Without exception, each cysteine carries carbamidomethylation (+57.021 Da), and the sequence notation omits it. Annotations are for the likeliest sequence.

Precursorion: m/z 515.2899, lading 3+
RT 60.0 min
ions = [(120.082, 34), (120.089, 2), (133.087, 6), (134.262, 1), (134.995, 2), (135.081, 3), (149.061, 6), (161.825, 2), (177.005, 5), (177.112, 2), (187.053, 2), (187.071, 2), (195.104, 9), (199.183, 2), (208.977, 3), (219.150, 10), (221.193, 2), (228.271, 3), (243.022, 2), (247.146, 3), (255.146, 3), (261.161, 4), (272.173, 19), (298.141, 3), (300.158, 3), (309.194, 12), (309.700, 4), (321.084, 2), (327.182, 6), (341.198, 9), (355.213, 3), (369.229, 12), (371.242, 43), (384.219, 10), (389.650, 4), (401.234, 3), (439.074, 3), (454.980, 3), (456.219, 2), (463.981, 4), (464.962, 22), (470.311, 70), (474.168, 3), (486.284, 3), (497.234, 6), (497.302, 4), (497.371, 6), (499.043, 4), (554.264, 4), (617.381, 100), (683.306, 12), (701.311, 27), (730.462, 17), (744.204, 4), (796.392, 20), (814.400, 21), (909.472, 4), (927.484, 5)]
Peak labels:
y2 272.173
y3 371.242
y4 470.311
y5 617.381
y5^2+ 309.194
y6 730.462
b7 701.311
b8 814.400
b9 927.484
y2-NH3 255.146
b3-H2O 298.141
b5-H2O 497.234
b6-H2O 554.264
b7-H2O 683.306
b8-H2O 796.392
b9-H2O 909.472
GE internal 187.071
FV-CO internal 219.150
FV internal 247.146
LF internal 261.161
GEL internal 300.158
immonium F 120.082
Best candidate: ESVQAGELLFVVPR
Probability correct: 0.90
Mods: none | Theoretical neutral mass: 1542.8406 Da | Mass error: +4.7 ppm | Share of listed intensity explained: 72% | Backbone bonds with an ion: 6 of 13 | Source protein: N-lysine methyltransferase SETD6 (SETD6, Q8TBK2) | Organism: Homo sapiens | Residues the ladder does not order: E1-E7, P13-R14

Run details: This one is from Homo sapiens. The protease here was trypsin. Fragmentation technique: HCD.